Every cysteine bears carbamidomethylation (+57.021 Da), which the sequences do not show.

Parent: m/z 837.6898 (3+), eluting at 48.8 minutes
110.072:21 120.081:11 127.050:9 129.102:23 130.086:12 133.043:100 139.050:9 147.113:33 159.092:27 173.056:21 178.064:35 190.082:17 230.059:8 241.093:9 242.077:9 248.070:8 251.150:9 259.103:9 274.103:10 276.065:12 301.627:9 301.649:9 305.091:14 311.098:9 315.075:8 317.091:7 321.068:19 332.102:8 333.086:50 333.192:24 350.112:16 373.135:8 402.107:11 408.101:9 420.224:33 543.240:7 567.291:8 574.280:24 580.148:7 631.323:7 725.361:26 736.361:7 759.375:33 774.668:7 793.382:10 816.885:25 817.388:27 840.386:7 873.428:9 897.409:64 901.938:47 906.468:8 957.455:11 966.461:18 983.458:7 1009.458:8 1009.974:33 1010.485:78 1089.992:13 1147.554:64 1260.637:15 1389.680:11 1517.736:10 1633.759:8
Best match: GDCCSEGLDGAEIHLGDSAFSWK
Confidence in the match: very strong
Chemical formula: C105H155N29O39S2
Matched intensity: 81%
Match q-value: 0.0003
Fragment ions: 133.043 immonium C(cam) | 1010.485 y9 | 897.409 y8 | 1147.554 y10 | 333.086 b3 | 901.938 y17²⁺ | 147.113 y1 | 759.375 y14²⁺ | 420.224 y3 | 1009.974 y19²⁺ | 817.388 y15²⁺ iso1 | 159.092 immonium W | 725.361 y6 | 816.885 y15²⁺ | 333.192 y2 | 574.280 y10²⁺ | 129.102 y1-H2O | 173.056 b2 | 110.072 immonium H | 321.068 int(CC) | 966.461 y18²⁺ | 1260.637 y11 | 305.091 a3 | 1089.992 y20²⁺ | 276.065 int(DC) | 130.086 y1-NH3 | 1389.680 y12 | 120.081 immonium F | 957.455 y18-H2O²⁺ | 274.103 int(SEG) | 1517.736 y14 | 873.428 y16²⁺ | 251.150 int(IH) | 408.101 int(CCS) | 567.291 y4 | 230.059 int(CS-H2O) | 373.135 int(DGAE) | 248.070 int(CS) | 315.075 b3-H2O | 580.148 b5 | 840.386 y7

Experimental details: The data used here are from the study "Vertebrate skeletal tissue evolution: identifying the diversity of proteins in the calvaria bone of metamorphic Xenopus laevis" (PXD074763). Biological source: Xenopus laevis. Sample details: material: calvaria bone (frontoparietal); time: stage NF60 (metamorphic tadpole). Proteins were proteolysed with trypsin. Spectra were recorded on Q Exactive HF-X using HCD fragmentation.